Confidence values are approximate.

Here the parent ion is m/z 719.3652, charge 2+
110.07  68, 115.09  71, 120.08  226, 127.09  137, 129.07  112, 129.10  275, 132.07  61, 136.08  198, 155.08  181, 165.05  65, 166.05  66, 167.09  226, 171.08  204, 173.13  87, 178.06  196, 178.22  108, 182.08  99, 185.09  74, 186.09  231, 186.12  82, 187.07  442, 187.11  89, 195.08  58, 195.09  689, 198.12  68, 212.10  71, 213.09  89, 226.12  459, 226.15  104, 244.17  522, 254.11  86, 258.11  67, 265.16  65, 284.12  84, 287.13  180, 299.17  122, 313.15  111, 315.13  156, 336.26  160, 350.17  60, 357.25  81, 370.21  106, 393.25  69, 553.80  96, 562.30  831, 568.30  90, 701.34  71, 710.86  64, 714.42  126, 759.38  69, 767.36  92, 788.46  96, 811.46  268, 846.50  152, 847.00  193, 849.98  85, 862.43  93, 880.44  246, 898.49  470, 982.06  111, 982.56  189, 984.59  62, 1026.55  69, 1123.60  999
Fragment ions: y2 +PK 244.17, y3 +L 357.25, y7 811.46, y8 +S 898.49, y9 +Q 1026.55, y10 +P 1123.60, y10^2 562.30, b2 +GA 129.07, b3 +G 186.09, b4 +E 315.13, y1-H2O 129.10, y2-H2O 226.15, a4 287.13, AGE internal 258.11, GEP internal 284.12, PQS internal 313.15, PDELL internal 568.30
ID: GAGEPQSPDELLPK (99%)
Mods: none
Elemental formula: C62H100N16O23
Calculated monoisotopic mass: 1436.7147 Da
Share of listed intensity explained: 42%
Bonds covered: 8 of 13
Organism: Homo sapiens
Precursor neutral mass: 1436.716 Da

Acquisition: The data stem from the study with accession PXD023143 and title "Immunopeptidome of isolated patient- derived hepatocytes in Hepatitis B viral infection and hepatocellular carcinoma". Source species: Homo sapiens. Recorded for this sample: extract: HLA-I bound peptides (immunoprecipitation). The peptides were not produced by a protease digestion step. Fragmentation by HCD; spectra measured on Orbitrap Fusion Lumos.